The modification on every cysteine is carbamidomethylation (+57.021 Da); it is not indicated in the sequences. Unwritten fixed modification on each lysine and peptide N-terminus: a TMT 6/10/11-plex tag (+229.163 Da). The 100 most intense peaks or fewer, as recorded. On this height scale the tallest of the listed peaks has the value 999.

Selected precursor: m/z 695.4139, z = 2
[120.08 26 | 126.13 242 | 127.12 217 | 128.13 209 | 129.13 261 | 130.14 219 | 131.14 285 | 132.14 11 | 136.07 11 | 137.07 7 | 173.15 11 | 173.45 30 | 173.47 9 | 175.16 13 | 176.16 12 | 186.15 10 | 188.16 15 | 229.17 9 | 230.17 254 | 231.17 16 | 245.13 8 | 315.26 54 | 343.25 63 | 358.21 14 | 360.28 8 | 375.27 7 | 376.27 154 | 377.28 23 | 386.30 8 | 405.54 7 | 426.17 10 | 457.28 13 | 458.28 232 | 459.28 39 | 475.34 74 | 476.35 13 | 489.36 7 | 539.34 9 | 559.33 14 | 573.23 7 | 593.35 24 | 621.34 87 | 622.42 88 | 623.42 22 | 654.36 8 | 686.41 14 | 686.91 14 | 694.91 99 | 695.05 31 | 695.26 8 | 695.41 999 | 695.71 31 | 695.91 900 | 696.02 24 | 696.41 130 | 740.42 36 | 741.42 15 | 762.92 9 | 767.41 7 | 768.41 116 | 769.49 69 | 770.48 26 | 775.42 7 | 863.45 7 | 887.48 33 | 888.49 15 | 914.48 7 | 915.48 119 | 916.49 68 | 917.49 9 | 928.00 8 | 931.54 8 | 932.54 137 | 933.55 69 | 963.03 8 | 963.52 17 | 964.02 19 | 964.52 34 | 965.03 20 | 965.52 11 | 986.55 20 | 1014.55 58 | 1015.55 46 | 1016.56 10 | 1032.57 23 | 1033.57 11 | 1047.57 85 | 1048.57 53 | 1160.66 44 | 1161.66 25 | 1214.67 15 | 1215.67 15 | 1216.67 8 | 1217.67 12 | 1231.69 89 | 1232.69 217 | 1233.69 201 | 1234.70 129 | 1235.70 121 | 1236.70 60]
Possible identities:
1) LDYFFVK	0.99
Modified residues: only the fixed ones; Matched intensity: 76%; Cleavages seen: 6 of 6; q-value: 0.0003; Precursor neutral mass: 1388.813 Da
Ions assigned:
precursor++ 695.41
precursor++ isotope 695.91
reporter ion 131.14
reporter ion 129.13
cleaved tag 230.17
reporter ion 126.13
b2+ 458.28
reporter ion 130.14
reporter ion 127.12
reporter ion 128.13
y1+ 376.27
y5+ 932.54
precursor++ 2nd isotope 696.41
b5+ 915.48
b4+ 768.41
b3+ 621.34
y6+ 1047.57
y2+ 475.34
y5+ isotope 933.55
b5+ isotope 916.49
b1+ 343.25
b6+ 1014.55
a1+ 315.26
y6+ isotope 1048.57
b6+ isotope 1015.55
b2+ isotope 459.28
a4+ 740.42
a5+ 887.48
imm(F) 120.08
a3+ 593.35
y1+ isotope 377.28
a6+ 986.55
cleaved tag isotope 231.17
a4+ isotope 741.42
a5+ isotope 888.49
precursor-H2O++ 686.41
precursor-H2O++ isotope 686.91
y2+ isotope 476.35
reporter ion isotope 132.14
imm(Y) 136.07
int(DYF) 426.17
b6+ 2nd isotope 1016.56
b5+ 2nd isotope 917.49

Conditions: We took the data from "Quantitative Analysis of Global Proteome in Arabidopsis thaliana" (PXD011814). The specimen is from Arabidopsis thaliana. Sample conditions: material: seedling. Digestion of the proteins employed trypsin. Spectra were recorded on Q Exactive using HCD fragmentation.